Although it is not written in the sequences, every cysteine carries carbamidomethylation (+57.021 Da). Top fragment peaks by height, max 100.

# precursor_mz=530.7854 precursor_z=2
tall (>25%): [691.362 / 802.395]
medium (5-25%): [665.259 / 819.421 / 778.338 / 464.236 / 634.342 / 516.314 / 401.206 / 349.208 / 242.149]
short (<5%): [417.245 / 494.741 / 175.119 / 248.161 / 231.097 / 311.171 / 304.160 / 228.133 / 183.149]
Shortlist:
1) GAIQGGLDTTK | 0.99
Share of listed intensity explained: 81%
Backbone bonds with an ion: 6 of 10
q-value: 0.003
Protein's organism: Homo sapiens
Residues whose order the peaks leave open: G1-I3, G6-L7, T10-K11
Annotated peaks: int. GGL at 228.133; b3 at 242.149; y2 at 248.161; y3 at 349.208; y8-H2O++ at 401.206; y4 at 464.236; y6 at 634.342; y7 at 691.362; y8-NH3 at 802.395; y8 at 819.421

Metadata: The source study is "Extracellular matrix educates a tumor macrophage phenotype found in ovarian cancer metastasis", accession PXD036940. Species of origin: Homo sapiens. Sample conditions: clinical group: ovarian cancer metastasis; extract: ECM enrichment, urea solubilization, trypsin digest. Digestion protease: trypsin. Instrument used: Q Exactive.